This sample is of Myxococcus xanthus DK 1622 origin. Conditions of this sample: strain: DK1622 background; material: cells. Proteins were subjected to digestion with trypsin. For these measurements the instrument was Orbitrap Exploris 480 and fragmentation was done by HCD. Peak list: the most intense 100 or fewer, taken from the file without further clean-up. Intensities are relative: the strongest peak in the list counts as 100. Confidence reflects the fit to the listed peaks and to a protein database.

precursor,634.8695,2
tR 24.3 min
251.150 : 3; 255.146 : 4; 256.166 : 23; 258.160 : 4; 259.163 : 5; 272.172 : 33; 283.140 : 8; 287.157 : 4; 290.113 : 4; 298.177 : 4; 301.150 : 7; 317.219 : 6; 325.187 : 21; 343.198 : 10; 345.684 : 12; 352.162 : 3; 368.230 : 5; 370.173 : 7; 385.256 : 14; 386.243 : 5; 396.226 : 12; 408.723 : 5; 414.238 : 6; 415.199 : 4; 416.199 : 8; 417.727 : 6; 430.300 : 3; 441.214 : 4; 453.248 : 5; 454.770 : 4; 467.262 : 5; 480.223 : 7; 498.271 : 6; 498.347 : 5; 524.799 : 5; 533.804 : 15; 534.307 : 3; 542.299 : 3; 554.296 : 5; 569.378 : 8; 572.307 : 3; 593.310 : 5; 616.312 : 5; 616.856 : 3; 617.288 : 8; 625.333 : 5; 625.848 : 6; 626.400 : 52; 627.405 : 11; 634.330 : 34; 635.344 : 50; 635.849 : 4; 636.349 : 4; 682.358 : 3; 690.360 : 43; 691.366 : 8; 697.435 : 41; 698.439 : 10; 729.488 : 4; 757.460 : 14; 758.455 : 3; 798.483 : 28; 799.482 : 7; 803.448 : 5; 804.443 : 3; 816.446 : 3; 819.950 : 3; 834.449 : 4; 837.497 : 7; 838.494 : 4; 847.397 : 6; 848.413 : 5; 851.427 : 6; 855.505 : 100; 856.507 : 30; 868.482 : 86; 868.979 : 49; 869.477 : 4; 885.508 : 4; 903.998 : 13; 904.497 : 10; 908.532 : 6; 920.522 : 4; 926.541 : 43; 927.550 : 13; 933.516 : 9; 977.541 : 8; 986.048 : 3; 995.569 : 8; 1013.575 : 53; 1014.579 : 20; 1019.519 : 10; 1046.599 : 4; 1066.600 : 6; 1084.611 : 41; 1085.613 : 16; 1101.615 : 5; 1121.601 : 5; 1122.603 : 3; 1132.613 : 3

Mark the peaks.
- 272.172: y(2) +PR
- 385.256: y(3) +L
- 569.378: y(5) +AL
- 626.400: y(6) +G
- 697.435: y(7) +A
- 798.483: y(8) +T
- 855.505: y(9) +G
- 926.541: y(10) +A
- 1013.575: y(11) +S
- 1084.611: y(12) +A
- 256.166: b(3) +ALA
- 343.198: b(4) +S
- 414.238: b(5) +A
- 572.307: b(7) +GT
- 255.146: y(2)-NH3
- 368.230: y(3)-NH3
- 837.497: y(9)-H2O
- 908.532: y(10)-H2O
- 454.770: y(10)-H2O++
- 995.569: y(11)-H2O
- 1066.600: y(12)-H2O
- 533.804: y(12)-H2O++
- 325.187: b(4)-H2O
- 396.226: b(5)-H2O
- 453.248: b(6)-H2O
- 554.296: b(7)-H2O
- 625.333: b(8)-H2O
- 682.358: b(9)-H2O
- 386.243: a(5)
- 301.150: internal-AGTA
- 534.307: y(12)-H2O++ M+1
- 627.405: y(6) M+1
- 698.439: y(7) M+1
- 799.482: y(8) M+1
- 838.494: y(9)-H2O M+1
- 856.507: y(9) M+1
- 927.550: y(10) M+1
- 1014.579: y(11) M+1
- 1085.613: y(12) M+1

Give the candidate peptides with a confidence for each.
ALASAGTAGALLPR (99%)

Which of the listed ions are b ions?
b3, b4, b5 and b7.

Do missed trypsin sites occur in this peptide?
No site was missed.

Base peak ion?
Identity of m/z 855.505: y(9) - the last 9 residues (GTAGALLPR), charge 1+.